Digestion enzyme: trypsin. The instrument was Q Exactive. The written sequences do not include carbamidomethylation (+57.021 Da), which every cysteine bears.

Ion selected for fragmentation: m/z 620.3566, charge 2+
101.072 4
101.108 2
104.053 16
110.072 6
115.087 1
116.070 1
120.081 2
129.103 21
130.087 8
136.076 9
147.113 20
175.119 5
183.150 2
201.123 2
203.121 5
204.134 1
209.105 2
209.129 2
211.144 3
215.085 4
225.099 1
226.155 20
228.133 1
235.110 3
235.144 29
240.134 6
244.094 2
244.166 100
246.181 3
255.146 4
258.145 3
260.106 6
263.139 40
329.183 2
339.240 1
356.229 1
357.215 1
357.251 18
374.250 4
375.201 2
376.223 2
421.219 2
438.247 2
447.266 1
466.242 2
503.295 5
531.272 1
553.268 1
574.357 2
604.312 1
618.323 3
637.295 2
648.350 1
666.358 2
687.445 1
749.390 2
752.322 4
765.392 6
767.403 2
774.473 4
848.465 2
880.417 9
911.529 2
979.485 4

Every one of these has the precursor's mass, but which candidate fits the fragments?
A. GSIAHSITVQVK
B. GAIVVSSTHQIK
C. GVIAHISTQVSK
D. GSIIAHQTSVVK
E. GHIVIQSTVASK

A.

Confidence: near certain, 99%
Explained peaks: 101.072 Q immonium | 101.108 K immonium | 110.072 H immonium | 129.103 y1-H2O | 130.087 y1-NH3 | 147.113 y1 | 240.134 b3-H2O | 246.181 y2 | 258.145 b3 | 329.183 b4 | 356.229 y3-H2O | 357.215 y3-NH3 | 375.201 b8-H2O++ | 438.247 a5 | 447.266 y8-H2O++ | 466.242 b5 | 553.268 b6 | 574.357 y5 | 648.350 b7-H2O | 666.358 b7 | 687.445 y6 | 749.390 b8-H2O | 767.403 b8 | 774.473 y7 | 848.465 b9-H2O | 911.529 y8